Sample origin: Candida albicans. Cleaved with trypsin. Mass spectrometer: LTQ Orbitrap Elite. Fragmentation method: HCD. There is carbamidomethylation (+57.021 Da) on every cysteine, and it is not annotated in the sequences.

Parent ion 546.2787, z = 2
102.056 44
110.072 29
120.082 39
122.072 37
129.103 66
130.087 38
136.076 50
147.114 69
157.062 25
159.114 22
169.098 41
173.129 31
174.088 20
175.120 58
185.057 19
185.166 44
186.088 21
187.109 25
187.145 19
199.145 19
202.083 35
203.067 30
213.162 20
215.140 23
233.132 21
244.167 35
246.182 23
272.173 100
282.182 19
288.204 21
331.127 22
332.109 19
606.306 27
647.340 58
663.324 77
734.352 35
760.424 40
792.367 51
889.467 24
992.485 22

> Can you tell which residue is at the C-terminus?
Arginine [R].

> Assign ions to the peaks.
- 102.056: Imm-E
- 136.076: Imm-Y
- 159.114: a2+
- 169.098: b2-H2O+
- 175.120: y1+
- 187.109: b2+
- 282.182: b3-H2O+
- 606.306: y5+
- 663.324: y6+
- 792.367: y7+
- 992.485: y9+

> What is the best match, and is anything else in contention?
VSIEGPYGNR (prob. 0.99)
Looks chimeric with: NSEITEELR [z=2] - b2+ 202.083, y2+ 288.204, b3+ 331.127, y5+ 647.340, y6+ 760.424, y7+ 889.467